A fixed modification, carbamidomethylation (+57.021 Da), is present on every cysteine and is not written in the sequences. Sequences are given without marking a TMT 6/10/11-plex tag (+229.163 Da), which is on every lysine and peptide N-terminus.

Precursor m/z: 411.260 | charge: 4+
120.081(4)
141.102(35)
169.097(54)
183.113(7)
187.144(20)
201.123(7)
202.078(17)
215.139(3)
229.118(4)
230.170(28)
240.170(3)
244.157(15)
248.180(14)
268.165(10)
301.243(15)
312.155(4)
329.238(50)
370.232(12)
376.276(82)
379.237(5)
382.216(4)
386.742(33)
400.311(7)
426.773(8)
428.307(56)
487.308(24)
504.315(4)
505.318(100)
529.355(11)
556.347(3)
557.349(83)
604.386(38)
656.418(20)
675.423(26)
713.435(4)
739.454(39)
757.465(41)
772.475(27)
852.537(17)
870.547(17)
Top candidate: VVEVTIPAVEK
Match confidence: 99%
Elemental formula: C70[13C]8H134N14[15N]2O21
Monoisotopic mass: 1641.0119 Da
Bonds covered: 10 of 10
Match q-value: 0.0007
Source protein: Fumarate hydratase class II (fumC, A0A411DP64)
Stretches of unproven order: none
Peak identities: 376.28 is y1 +K | 505.32 is y2 +E | 604.39 is y3 +V | 675.42 is y4 +A | 772.48 is y5 +P | 386.74 is y5 2+ | 329.24 is b1 +V | 428.31 is b2 +V | 557.35 is b3 +E | 656.42 is b4 +V | 757.47 is b5 +T | 870.55 is b6 +I | 487.31 is y2-H2O | 244.16 is y2-H2O 2+ | 739.45 is b5-H2O | 852.54 is b6-H2O | 301.24 is a1 | 400.31 is a2 | 529.36 is a3 | 141.10 is internal PA-CO | 169.10 is internal PA | 183.11 is internal VT-H2O | 187.14 is internal TI-CO | 201.12 is internal VT | 215.14 is internal TI | 229.12 is internal VE | 268.17 is internal PAV | 230.17 is intact tag

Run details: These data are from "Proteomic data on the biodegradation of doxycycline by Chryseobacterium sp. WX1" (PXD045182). Source organism: Chryseobacterium sp. P567. Recorded for this sample: strain: WX1; material: cells; time: 24 h; medium: doxycycline degradation medium. Proteins were proteolysed with trypsin. Spectra were acquired by HCD fragmentation; the instrument was Orbitrap Exploris 480.